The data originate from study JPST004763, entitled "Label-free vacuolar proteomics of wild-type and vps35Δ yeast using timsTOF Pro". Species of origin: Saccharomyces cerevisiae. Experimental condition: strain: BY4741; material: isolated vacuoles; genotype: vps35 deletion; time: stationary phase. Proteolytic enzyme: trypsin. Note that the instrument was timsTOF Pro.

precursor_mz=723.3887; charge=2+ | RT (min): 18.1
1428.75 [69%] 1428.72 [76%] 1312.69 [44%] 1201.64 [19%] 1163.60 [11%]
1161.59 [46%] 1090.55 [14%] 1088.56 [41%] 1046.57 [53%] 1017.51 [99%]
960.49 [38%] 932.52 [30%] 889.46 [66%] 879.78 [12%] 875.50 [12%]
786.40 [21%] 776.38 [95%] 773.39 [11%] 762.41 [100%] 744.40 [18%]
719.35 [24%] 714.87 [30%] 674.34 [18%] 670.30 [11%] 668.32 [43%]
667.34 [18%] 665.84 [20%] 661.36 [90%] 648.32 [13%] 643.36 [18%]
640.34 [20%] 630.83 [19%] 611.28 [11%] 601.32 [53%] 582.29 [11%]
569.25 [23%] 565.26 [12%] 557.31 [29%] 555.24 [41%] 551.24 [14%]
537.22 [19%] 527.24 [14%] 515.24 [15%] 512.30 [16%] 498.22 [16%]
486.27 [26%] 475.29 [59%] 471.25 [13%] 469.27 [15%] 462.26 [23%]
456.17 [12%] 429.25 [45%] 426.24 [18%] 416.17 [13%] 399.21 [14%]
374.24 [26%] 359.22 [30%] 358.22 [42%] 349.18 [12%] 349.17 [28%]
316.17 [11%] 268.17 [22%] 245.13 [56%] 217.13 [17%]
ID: MIIAGAIGQEISDK
Assignment confidence: almost certain, 99%
PTMs: none | Formula: C62H108N16O21S | Theoretical neutral mass: 1444.7596 Da | Mass error: +2.3 ppm | Bond coverage: 9 of 13 | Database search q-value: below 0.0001 | Protein match: 4-aminobutyrate aminotransferase (UGA1, P17649) | Residues: 359-372 | Precursor neutral mass: 1444.763 Da | Stretches of unproven order: M1-I2, Q9-E10, S12-K14
Identified fragments: 1017.51 y10, 776.38 y7, 889.46 y8, 245.13 b2, 601.32 y12^2, 429.25 b4, 358.22 b3, 1088.56 y11, 960.49 y9, 714.87 precursor-NH3^2, 557.31 b6, 349.17 y3, 486.27 b5, 719.35 y6, 462.26 y4, 1201.64 y12, 217.13 a2
Apparently also in the isolation window: VSVDNGLTWTNLK (2+), giving 374.24 y3, 475.29 y4, 515.24 b5, 661.36 y5, 762.41 y6, 786.40 b8, 875.50 y7, 932.52 y8, 1161.59 y10